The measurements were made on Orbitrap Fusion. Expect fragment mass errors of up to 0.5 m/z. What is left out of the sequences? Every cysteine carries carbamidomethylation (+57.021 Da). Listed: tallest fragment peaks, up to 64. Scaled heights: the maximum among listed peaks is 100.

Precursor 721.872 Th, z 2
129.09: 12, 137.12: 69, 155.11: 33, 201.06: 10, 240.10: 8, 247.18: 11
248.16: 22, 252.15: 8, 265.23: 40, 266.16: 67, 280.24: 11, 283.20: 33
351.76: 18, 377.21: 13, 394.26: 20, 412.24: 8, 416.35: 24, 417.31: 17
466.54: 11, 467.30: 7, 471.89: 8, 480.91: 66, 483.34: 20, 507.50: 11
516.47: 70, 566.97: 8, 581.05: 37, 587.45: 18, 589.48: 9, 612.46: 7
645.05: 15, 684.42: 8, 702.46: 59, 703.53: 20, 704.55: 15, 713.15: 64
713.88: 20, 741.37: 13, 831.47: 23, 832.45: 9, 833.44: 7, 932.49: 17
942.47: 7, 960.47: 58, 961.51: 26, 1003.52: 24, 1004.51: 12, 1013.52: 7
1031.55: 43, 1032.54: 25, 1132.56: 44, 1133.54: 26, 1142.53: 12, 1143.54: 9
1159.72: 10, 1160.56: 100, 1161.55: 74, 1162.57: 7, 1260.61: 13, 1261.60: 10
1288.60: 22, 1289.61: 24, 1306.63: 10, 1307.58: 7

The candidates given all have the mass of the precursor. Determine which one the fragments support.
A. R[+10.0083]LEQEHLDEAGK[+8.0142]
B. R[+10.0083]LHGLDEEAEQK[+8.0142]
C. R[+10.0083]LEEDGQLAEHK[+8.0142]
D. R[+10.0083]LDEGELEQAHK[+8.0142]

Answer: B
b and y ions matched in the spectrum: 10 for A, 21 for B, 4 for C and 6 for D.

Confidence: very high
Identified fragments: y1 at 155.11 | y2 at 283.20 | y3 at 412.24 | y4 at 483.34 | y5 at 612.46 | y6 at 741.37 | b2 at 280.24 | b3 at 417.31 | b5 at 587.45 | b6 at 702.46 | b6^2+ at 351.76 | b7 at 831.47 | b7^2+ at 416.35 | b8 at 960.47 | b8^2+ at 480.91 | b9 at 1031.55 | b9^2+ at 516.47 | b10 at 1160.56 | b10^2+ at 581.05 | b11 at 1288.60 | b11^2+ at 645.05 | y1-H2O at 137.12 | y2-H2O at 265.23 | y2-NH3 at 266.16 | y3-H2O at 394.26 | b6-H2O at 684.42 | b8-H2O at 942.47 | b8-H2O^2+ at 471.89 | b9-H2O at 1013.52 | b10-H2O at 1142.53 | a2 at 252.15 | a8 at 932.49 | a9 at 1003.52 | a11 at 1260.61 | parent-H2O^2+ at 713.15 | b6 iso1 at 703.53 | b7 iso1 at 832.45 | b8 iso1 at 961.51 | b9 iso1 at 1032.54 | b10 iso1 at 1161.55